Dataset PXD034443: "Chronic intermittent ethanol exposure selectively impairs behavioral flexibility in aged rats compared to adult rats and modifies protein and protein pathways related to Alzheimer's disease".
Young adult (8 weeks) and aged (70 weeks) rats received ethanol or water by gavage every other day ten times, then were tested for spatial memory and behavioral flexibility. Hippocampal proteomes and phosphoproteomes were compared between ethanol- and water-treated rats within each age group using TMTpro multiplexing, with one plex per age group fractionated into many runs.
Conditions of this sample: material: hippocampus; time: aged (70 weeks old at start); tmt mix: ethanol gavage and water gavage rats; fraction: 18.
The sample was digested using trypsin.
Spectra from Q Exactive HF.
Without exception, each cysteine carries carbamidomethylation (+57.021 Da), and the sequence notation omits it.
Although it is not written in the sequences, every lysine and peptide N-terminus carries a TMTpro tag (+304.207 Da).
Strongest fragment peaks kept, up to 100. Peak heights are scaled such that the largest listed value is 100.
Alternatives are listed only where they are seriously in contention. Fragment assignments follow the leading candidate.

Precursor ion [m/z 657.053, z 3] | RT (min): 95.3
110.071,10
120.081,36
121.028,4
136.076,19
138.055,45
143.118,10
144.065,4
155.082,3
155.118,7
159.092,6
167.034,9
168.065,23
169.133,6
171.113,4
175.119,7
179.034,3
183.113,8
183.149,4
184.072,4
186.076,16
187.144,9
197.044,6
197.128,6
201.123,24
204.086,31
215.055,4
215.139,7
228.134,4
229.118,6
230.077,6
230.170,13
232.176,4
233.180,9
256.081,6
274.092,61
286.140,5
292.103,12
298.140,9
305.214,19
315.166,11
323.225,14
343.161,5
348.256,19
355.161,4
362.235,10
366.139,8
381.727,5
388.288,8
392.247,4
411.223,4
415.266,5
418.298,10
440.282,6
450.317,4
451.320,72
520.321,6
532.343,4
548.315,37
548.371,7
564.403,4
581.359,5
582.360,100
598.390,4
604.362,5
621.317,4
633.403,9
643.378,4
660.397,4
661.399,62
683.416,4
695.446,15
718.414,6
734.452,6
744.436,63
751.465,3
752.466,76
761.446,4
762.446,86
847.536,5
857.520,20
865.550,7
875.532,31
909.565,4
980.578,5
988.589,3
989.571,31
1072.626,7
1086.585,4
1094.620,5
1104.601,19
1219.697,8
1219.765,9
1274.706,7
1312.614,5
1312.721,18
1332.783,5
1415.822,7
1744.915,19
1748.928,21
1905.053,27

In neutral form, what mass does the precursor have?
M = (m/z − 1.00728) × 3 = 1968.137 Da.

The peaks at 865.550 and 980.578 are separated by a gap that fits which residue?
Peak-to-peak difference 115.028; matches asparagine (N) with deamidation, residue mass 115.027.

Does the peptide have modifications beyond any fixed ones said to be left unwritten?
Yes, this peptide carries deamidation on N7.

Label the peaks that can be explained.
internal IG-CO 143.118
imm. W 159.092
internal IG 171.113
internal LT-CO 187.144
internal LT-H2O 197.128
internal N[+0.9840]I-CO 201.123
internal LT 215.139
internal IN 228.134
internal N[+0.9840]I 229.118
internal NN[+0.9840] 230.077
internal N[+0.9840]IG 286.140
cleaved tag 305.214
internal INN[+0.9840] 343.161
b1+ 362.235
y1+ 451.320
a2+ 520.321
b2+ 548.315
y2+ 582.360
a3+ 633.403
b3+ 661.399
y3+ 695.446
y4-H2O+ 734.452
b4-H2O+ 744.436
y4+ 752.466
b4+ 762.446
a5+ 847.536
b5-H2O+ 857.520
y5+ 865.550
b5+ 875.532
y6+ 980.578
b6+ 989.571
b7-H2O+ 1086.585
y7+ 1094.620
b7+ 1104.601
b9+ 1274.706

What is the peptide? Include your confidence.
#1 GWLTINN[+0.9840]IGIMK (99%)

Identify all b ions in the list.
b1, b2, b3, b4, b5, b6, b7 and b9.

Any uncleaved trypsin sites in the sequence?
No site was missed.

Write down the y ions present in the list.
y1, y2, y3, y4, y5, y6 and y7.

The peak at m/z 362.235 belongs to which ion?
m/z 362.235 is b1+: the first residue (G), charge 1+.